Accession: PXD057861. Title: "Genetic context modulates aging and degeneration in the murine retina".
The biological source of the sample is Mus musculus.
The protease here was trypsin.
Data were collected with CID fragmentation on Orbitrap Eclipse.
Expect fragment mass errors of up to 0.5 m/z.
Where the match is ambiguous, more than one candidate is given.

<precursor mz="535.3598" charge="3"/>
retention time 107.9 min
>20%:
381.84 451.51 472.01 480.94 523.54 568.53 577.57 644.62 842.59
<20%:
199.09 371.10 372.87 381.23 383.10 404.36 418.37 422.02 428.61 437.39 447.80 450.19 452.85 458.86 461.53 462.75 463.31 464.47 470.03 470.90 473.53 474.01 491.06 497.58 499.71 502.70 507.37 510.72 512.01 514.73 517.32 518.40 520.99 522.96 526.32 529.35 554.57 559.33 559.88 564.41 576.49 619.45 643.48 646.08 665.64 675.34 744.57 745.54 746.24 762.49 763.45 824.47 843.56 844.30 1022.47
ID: [TMTpro]-LLLPTPTIK[TMTpro]
P(correct): 99%
Modified residues: a TMTpro tag on the N-terminus and a TMTpro tag on K9
Elemental formula: C64[13C]14H136N12[15N]4O18
Theoretical neutral mass: 1603.0570 Da
Bonds covered: 6 of 8
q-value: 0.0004
Protein: Cell division cycle and apoptosis regulator protein 1 (Ccar1, Q8CH18)
Protein positions: 1000-1008
Species: Mus musculus
Observed mass: 1603.058 Da
Order not shown by the fragments: P4-T5
Labelled peaks: y4-H2O 2+ = 372.87, y4 2+ = 381.84, b1 = 418.37, b5 2+ = 422.02, y1 = 451.51, b6-H2O 2+ = 461.53, y6-H2O 2+ = 472.01, y6 2+ = 480.94, b7-H2O 2+ = 512.01, b7 2+ = 520.99, y2 = 564.41, b8-H2O 2+ = 568.53, b8 2+ = 577.57, b3 = 644.62, y3 = 665.64, y4-H2O = 744.57, y4-NH3 = 745.54, y4 = 762.49, y4 13C = 763.45, b5 = 842.59, b5 13C = 843.56